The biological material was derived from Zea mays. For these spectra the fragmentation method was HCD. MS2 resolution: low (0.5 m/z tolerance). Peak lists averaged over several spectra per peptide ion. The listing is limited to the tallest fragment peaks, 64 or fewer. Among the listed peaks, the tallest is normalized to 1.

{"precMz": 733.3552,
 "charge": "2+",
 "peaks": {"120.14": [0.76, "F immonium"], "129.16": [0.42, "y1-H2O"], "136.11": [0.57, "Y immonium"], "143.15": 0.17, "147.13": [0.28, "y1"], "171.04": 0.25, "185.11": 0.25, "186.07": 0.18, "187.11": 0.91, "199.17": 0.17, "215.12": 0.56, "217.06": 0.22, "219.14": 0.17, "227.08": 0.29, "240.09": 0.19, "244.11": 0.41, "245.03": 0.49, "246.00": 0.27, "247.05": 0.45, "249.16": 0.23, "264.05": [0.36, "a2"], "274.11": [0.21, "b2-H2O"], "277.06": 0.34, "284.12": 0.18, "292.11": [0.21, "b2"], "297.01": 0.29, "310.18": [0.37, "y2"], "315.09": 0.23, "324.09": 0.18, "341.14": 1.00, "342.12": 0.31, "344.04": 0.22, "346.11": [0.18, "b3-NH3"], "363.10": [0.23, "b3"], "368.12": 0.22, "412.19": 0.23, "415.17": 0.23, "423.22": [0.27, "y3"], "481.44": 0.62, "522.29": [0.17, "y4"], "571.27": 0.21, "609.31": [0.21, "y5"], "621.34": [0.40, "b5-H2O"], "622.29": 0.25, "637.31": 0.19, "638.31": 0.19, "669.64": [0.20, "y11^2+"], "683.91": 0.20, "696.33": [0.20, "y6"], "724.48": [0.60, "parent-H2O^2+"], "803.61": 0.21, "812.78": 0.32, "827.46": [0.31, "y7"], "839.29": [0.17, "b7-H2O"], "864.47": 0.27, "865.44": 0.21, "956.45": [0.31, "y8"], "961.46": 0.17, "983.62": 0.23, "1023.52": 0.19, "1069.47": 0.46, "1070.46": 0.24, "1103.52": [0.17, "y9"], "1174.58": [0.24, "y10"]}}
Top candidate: QYAFEMSSVIYK, confident
Modifications: none
Elemental formula: C68H100N14O20S
Explained intensity: 35%